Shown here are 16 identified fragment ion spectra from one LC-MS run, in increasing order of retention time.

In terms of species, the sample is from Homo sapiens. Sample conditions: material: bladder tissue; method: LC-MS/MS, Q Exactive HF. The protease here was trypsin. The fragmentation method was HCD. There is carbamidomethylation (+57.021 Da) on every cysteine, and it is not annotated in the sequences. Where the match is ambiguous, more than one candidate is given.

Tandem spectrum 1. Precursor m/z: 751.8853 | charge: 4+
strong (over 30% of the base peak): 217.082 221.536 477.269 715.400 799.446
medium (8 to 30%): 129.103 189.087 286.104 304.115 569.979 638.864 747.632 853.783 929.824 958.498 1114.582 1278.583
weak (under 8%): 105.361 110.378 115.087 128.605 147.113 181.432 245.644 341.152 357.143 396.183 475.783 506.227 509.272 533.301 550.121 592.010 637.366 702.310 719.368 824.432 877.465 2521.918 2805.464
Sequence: SESAASSTGKEDKQPAPGPVEKPPREPAR at M+1 - probable
Mods: none
Chemical formula: C126H207N39O46
Calculated monoisotopic mass: 3002.5057 Da
Measured neutral mass: 3003.512 Da (M+1 peak)
Annotation:
475.783 → y8++
715.400 → y13++
477.269 → y13+++
799.446 → y15++
533.301 → y15+++
824.432 → y23+++
929.824 → y27+++
217.082 → b2
304.115 → b3
1278.583 → b13
286.104 → b3-H2O
357.143 → b4-H2O
189.087 → a2

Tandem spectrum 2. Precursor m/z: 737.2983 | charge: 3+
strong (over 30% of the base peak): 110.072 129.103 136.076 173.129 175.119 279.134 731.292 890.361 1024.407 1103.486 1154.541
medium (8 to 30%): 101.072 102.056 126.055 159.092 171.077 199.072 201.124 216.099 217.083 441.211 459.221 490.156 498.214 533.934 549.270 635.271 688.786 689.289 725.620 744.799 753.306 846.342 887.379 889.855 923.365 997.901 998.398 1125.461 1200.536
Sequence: QSSESWENHTTCQHCYR - secure
Mods: only the fixed ones
Chemical formula: C89H128N30O33S2
Calculated monoisotopic mass: 2208.8701 Da
Precursor error: +1.3 ppm
Measured neutral mass: 2208.873 Da
Annotation:
175.119 → y1
498.214 → y3
635.271 → y4
923.365 → y6
1024.407 → y7
1125.461 → y8
688.786 → y10++
753.306 → y11++
846.342 → y12++
889.855 → y13++
997.901 → y15++
216.099 → b2
744.799 → y11-NH3++
199.072 → b2-NH3
101.072 → a1
731.292 → parent-H2O+++
217.083 → SE internal
102.056 → E immonium
110.072 → H immonium
136.076 → Y immonium
159.092 → W immonium
689.289 → y10++ 13C
890.361 → y13++ 13C
998.398 → y15++ 13C

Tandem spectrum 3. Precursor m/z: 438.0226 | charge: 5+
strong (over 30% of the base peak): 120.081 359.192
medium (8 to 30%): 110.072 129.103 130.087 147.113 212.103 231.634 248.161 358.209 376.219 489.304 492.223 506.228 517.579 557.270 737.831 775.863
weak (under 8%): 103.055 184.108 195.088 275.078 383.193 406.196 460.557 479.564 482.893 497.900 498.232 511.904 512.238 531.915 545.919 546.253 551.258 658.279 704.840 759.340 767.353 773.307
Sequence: NGHEIKVDEERENFLQTK - probable
Mods: none
Chemical formula: C93H148N28O33
Calculated monoisotopic mass: 2185.0764 Da
Precursor error: +0.1 ppm
Measured neutral mass: 2185.077 Da
Annotation:
147.113 → y1
248.161 → y2
376.219 → y3
489.304 → y4
704.840 → y11++
551.258 → b5
479.564 → b12+++
775.863 → b13++
517.579 → b13+++
129.103 → y1-H2O
130.087 → y1-NH3
358.209 → y3-H2O
359.192 → y3-NH3
767.353 → b13-NH3++
195.088 → GH internal
110.072 → H immonium
120.081 → F immonium

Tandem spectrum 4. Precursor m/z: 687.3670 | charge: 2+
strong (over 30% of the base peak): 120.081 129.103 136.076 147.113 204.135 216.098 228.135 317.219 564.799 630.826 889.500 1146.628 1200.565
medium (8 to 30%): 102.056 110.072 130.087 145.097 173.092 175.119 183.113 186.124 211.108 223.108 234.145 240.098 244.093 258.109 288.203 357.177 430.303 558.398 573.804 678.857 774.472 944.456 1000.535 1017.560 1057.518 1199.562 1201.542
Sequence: LNEQDTDKLLGK - secure
Mods: none
Chemical formula: C58H100N16O22
Calculated monoisotopic mass: 1372.7198 Da
Precursor error: -0.3 ppm
Measured neutral mass: 1372.719 Da
Annotation:
147.113 → y1
204.135 → y2
317.219 → y3
430.303 → y4
558.398 → y5
774.472 → y7
889.500 → y8
1017.560 → y9
573.804 → y10++
630.826 → y11++
228.135 → b2
357.177 → b3
1057.518 → b9
129.103 → y1-H2O
130.087 → y1-NH3
186.124 → y2-H2O
1000.535 → y9-NH3
564.799 → y10-H2O++
211.108 → b2-NH3
678.857 → parent-NH3++
216.098 → NE-CO internal
240.098 → EQ-H2O internal
244.093 → NE internal
258.109 → EQ internal
102.056 → E immonium

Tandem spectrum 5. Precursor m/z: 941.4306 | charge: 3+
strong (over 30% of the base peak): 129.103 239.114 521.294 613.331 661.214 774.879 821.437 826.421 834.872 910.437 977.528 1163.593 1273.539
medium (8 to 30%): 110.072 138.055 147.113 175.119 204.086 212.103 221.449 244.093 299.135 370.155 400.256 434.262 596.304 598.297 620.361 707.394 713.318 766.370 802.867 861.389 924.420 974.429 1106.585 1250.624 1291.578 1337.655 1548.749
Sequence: IKDQQPDSDMDPNSSGEGVNSVSSSIK at M+1 - probable
Mods: none
Chemical formula: C113H185N33O49S
Calculated monoisotopic mass: 2820.2720 Da
Measured neutral mass: 2821.270 Da (M+1 peak)
Annotation:
147.113 → y1
434.262 → y4
521.294 → y5
620.361 → y6
707.394 → y7
821.437 → y8
977.528 → y10
1163.593 → y12
1250.624 → y13
1337.655 → y14
1548.749 → y16
774.879 → y16++
613.331 → b5
1273.539 → b11
129.103 → y1-H2O
766.370 → y16-NH3++
596.304 → b5-NH3
212.103 → PN internal
244.093 → DQ internal
299.135 → PNS internal
661.214 → PDSDMD internal

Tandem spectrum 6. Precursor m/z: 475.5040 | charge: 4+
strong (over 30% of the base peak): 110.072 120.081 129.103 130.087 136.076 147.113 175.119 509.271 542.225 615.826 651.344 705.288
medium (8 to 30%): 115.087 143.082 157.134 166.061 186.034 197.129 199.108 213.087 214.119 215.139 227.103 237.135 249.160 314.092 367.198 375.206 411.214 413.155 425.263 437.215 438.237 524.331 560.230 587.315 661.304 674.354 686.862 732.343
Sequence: ELAAAAAAGGVSEEELVRR - probable
Mods: none
Chemical formula: C79H135N25O29
Calculated monoisotopic mass: 1897.9858 Da
Precursor error: +0.6 ppm
Measured neutral mass: 1897.987 Da
Annotation:
175.119 → y1
509.271 → y8++
587.315 → y10++
615.826 → y11++
651.344 → y12++
686.862 → y13++
367.198 → b4-H2O
438.237 → b5-H2O
215.139 → a2
214.119 → AAA internal

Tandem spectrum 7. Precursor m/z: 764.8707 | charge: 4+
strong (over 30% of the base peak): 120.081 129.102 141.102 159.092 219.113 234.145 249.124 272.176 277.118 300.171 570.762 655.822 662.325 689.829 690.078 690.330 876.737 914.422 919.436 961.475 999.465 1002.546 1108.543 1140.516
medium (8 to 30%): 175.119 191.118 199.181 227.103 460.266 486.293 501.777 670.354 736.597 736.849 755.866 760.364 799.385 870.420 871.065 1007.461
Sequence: LWKEEEDGQWKEEQKLEAHSDWVR at M+1 - probable
Mods: none
Chemical formula: C136H199N37O44
Calculated monoisotopic mass: 3054.4472 Da
Measured neutral mass: 3055.454 Da (M+1 peak)
Annotation:
175.119 → y1
460.266 → y3
662.325 → y5
799.385 → y6
870.420 → y7
999.465 → y8
876.737 → y21+++
919.436 → y22+++
689.829 → y22++++
300.171 → b2
272.176 → a2
760.364 → parent-NH3++++
159.092 → W immonium
690.078 → y22++++ 13C
690.330 → y22++++ 13C2

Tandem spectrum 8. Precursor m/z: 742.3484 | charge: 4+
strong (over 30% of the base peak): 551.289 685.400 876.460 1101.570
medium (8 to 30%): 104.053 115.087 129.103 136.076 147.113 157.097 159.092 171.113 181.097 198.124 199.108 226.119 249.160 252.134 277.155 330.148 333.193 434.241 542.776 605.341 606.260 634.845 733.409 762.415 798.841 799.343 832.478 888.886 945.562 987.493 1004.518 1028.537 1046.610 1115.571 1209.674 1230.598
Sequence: MPTFESEETKDTEAPTAPQNSQLTWK - probable
Mods: none
Chemical formula: C128H196N32O47S
Calculated monoisotopic mass: 2965.3651 Da
Precursor error: -0.2 ppm
Measured neutral mass: 2965.364 Da
Annotation:
147.113 → y1
333.193 → y2
434.241 → y3
762.415 → y6
876.460 → y7
1004.518 → y8
1101.570 → y9
551.289 → y9++
330.148 → b3
606.260 → b5
798.841 → b14++
129.103 → y1-H2O
987.493 → y8-NH3
542.776 → y9-NH3++
888.886 → b16-H2O++
171.113 → PT-CO internal
181.097 → PT-H2O internal
198.124 → PQ-CO internal
199.108 → PT internal
226.119 → PQ internal
104.053 → M immonium
159.092 → W immonium
799.343 → b14++ 13C

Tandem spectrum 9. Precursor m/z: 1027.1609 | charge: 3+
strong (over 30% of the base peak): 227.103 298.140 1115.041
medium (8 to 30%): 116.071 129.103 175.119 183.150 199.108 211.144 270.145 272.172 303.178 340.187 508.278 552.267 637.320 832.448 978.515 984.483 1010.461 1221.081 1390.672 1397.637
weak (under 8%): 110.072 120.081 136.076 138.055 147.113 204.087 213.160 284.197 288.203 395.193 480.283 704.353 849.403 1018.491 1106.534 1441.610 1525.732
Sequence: (ac)-EGAPIEPDPPVSHWKPEAVQYYEDGAR - probable
Mods: acetylation on the N-terminus
Chemical formula: C139H199N35O45
Calculated monoisotopic mass: 3078.4359 Da
Precursor error: +8.1 ppm
Measured neutral mass: 3078.461 Da
Annotation:
175.119 → y1
303.178 → y3
1397.637 → y12
1525.732 → y13
1115.041 → y19++
1221.081 → y21++
1390.672 → y24++
1106.534 → y19-NH3++
298.140 → PEA internal
340.187 → PIE internal
552.267 → PIEPD internal
704.353 → PPVSHW internal
110.072 → H immonium
136.076 → Y immonium

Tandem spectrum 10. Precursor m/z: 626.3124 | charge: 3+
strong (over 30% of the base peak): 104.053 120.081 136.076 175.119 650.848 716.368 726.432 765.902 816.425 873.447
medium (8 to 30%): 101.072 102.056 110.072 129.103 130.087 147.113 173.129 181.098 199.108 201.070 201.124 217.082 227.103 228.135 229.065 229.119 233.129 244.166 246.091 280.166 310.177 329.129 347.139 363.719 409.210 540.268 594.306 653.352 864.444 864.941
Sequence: MNTVMLQLEEVERER - secure
Mods: none
Chemical formula: C77H133N23O27S2
Calculated monoisotopic mass: 1875.9183 Da
Precursor error: -1.5 ppm
Measured neutral mass: 1875.915 Da
Annotation:
175.119 → y1
409.210 → y6++
594.306 → y9++
650.848 → y10++
716.368 → y11++
765.902 → y12++
816.425 → y13++
873.447 → y14++
246.091 → b2
347.139 → b3
864.444 → y14-H2O++
864.941 → y14-NH3++
229.065 → b2-NH3
329.129 → b3-H2O
173.129 → TV-CO internal
201.124 → TV internal
229.119 → EV internal
101.072 → Q immonium
102.056 → E immonium
104.053 → M immonium

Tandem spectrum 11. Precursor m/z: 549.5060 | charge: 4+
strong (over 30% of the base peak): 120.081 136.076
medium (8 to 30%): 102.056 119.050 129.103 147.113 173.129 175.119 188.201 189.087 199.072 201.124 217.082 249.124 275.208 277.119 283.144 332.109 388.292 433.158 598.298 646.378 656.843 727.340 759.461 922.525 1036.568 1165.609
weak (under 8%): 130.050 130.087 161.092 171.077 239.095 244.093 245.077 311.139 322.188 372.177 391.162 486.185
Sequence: TSEDASEYFENYIEELKK - secure
Mods: none
Chemical formula: C97H143N21O37
Calculated monoisotopic mass: 2193.9954 Da
Precursor error: -0.2 ppm
Measured neutral mass: 2193.995 Da
Annotation:
147.113 → y1
275.208 → y2
388.292 → y3
646.378 → y5
759.461 → y6
922.525 → y7
1036.568 → y8
1165.609 → y9
656.843 → y10++
189.087 → b2
433.158 → b4
129.103 → y1-H2O
130.087 → y1-NH3
171.077 → b2-H2O
486.185 → b5-H2O
161.092 → a2
199.072 → SE-H2O internal
217.082 → SE internal
244.093 → EN internal
245.077 → ED internal
249.124 → FE-CO internal
277.119 → FE internal
283.144 → YF-CO internal
311.139 → YF internal
332.109 → SED internal
372.177 → IEE internal
391.162 → FEN internal
102.056 → E immonium
120.081 → F immonium
136.076 → Y immonium

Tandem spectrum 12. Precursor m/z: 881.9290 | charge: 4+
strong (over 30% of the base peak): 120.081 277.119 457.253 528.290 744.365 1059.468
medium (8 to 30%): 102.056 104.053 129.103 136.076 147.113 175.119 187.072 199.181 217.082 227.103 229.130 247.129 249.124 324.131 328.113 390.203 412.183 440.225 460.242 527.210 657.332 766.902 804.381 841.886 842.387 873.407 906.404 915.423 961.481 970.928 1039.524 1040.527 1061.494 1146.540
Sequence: EFLPEGQDIGAFVAEQKVEYTLGEESEAPGQR at M+1 - probable
Mods: none
Chemical formula: C155H235N39O55
Calculated monoisotopic mass: 3522.6791 Da
Measured neutral mass: 3523.687 Da (M+1 peak)
Annotation:
175.119 → y1
457.253 → y4
229.130 → y4++
528.290 → y5
657.332 → y6
744.365 → y7
873.407 → y8
1059.468 → y10
277.119 → b2
390.203 → b3
440.225 → y4-NH3
102.056 → a1
249.124 → a2
187.072 → EG internal
217.082 → ES internal
227.103 → PE internal
412.183 → PEGQ internal
527.210 → PEGQD internal
120.081 → F immonium
136.076 → Y immonium

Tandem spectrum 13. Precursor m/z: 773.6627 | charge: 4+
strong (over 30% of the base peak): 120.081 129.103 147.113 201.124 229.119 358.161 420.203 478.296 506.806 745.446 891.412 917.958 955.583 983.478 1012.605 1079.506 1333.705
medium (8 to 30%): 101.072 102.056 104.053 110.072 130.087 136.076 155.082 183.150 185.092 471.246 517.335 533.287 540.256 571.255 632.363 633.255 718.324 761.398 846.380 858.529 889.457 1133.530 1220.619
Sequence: DIEIIHEELQLKDEEMIGPIIDKLEK at M+1 - probable
Mods: none
Chemical formula: C137H228N32O46S
Calculated monoisotopic mass: 3089.6206 Da
Measured neutral mass: 3090.622 Da (M+1 peak)
Annotation:
147.113 → y1
517.335 → y4
632.363 → y5
745.446 → y6
858.529 → y7
955.583 → y8
478.296 → y8++
1012.605 → y9
506.806 → y9++
229.119 → b2
358.161 → b3
471.246 → b4
1220.619 → b10
1333.705 → b11
917.958 → b15++
983.478 → b16++
129.103 → y1-H2O
130.087 → y1-NH3
201.124 → a2
155.082 → GP internal
101.072 → Q immonium
102.056 → E immonium
104.053 → M immonium
110.072 → H immonium

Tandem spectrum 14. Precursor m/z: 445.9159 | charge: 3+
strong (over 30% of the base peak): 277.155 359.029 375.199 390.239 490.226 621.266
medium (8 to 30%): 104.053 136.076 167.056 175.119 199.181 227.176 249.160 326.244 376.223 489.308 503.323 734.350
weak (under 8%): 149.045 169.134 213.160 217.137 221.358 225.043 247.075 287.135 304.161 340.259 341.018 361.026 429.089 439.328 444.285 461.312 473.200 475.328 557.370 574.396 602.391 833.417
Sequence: YLLLVLMDAER - secure
Mods: none
Chemical formula: C61H102N14O17S
Calculated monoisotopic mass: 1334.7268 Da
Precursor error: -0.7 ppm
Measured neutral mass: 1334.726 Da
Annotation:
175.119 → y1
304.161 → y2
375.199 → y3
490.226 → y4
621.266 → y5
734.350 → y6
833.417 → y7
277.155 → b2
390.239 → b3
503.323 → b4
602.391 → b5
287.135 → y2-NH3
473.200 → y4-NH3
249.160 → a2
475.328 → a4
574.396 → a5
199.181 → LL-CO internal
213.160 → LV internal
227.176 → LL internal
247.075 → MD internal
326.244 → LLV internal
340.259 → LLL internal
439.328 → LLLV internal
104.053 → M immonium
136.076 → Y immonium

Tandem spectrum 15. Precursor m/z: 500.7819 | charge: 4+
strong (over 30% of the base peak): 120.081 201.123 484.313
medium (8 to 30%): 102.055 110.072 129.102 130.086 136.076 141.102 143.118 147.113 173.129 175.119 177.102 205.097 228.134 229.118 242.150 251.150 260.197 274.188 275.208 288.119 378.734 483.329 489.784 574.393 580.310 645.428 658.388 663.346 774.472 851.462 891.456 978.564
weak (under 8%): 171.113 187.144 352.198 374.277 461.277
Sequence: DIIHTIESLGFEASLVKK - secure
Mods: none
Chemical formula: C91H150N22O28
Calculated monoisotopic mass: 1999.0990 Da
Precursor error: -0.2 ppm
Measured neutral mass: 1999.098 Da
Annotation:
147.113 → y1
275.208 → y2
374.277 → y3
574.393 → y5
645.428 → y6
774.472 → y7
461.277 → y8++
978.564 → y9
489.784 → y9++
229.118 → b2
580.310 → b5
129.102 → y1-H2O
130.086 → y1-NH3
378.734 → y7-H2O++
891.456 → b8-H2O
201.123 → a2
143.118 → LG-CO internal
171.113 → LG internal
177.102 → GF-CO internal
205.097 → GF internal
251.150 → IH internal
288.119 → EAS internal
352.198 → IHT internal
102.055 → E immonium
110.072 → H immonium
120.081 → F immonium

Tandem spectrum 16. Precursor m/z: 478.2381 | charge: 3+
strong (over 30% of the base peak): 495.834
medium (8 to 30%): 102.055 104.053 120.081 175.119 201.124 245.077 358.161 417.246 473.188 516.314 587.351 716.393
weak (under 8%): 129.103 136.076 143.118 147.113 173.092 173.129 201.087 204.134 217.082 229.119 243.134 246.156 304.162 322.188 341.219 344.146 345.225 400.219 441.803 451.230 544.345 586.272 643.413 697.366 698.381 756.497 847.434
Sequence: DLDELMEAVLER - secure
Mods: none
Chemical formula: C60H101N15O23S
Calculated monoisotopic mass: 1431.6915 Da
Precursor error: +0.6 ppm
Measured neutral mass: 1431.692 Da
Annotation:
175.119 → y1
304.162 → y2
417.246 → y3
516.314 → y4
587.351 → y5
716.393 → y6
847.434 → y7
229.119 → b2
344.146 → b3
473.188 → b4
586.272 → b5
400.219 → y3-NH3
698.381 → y6-H2O
201.124 → a2
173.092 → EA-CO internal
201.087 → EA internal
217.082 → DE-CO internal
243.134 → EL internal
245.077 → DE internal
358.161 → LDE internal
102.055 → E immonium
104.053 → M immonium